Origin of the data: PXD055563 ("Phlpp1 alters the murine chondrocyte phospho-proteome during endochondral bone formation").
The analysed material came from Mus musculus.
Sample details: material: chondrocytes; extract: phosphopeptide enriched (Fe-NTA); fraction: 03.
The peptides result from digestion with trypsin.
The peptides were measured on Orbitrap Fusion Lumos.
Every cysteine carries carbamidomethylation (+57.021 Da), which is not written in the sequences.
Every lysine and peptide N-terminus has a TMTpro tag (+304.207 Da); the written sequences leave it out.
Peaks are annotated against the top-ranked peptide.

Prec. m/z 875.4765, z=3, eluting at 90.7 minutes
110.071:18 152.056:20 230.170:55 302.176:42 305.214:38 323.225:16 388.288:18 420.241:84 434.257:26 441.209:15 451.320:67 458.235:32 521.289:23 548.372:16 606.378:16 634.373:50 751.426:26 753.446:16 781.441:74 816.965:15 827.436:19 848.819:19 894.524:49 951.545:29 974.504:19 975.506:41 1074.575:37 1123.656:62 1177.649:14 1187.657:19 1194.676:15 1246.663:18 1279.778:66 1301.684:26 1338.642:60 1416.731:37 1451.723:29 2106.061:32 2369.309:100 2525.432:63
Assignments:
781.441 b4
451.320 y1
634.373 b3
894.524 b5
305.214 intact tag
951.545 b6
751.426 y4
434.257 b1
521.289 b2
1246.663 b9-H3PO4
753.446 a4
606.378 a3
816.965 y10-H3PO4²⁺
1177.649 b8
Possible identities:
1. ESLFLGPES[+79.9663]PKGQDK, near certain
Modified residues: phosphorylation on S9
Chemical formula: C96[13C]21H190N21[15N]6O37P
Monoisotopic mass: 2623.4080 Da
Precursor mass error: -0.1 ppm
Matched intensity: 32%
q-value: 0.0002
Protein match: Protein TASOR 2 (Tasor2, Q5DTT3)
Protein's organism: Mus musculus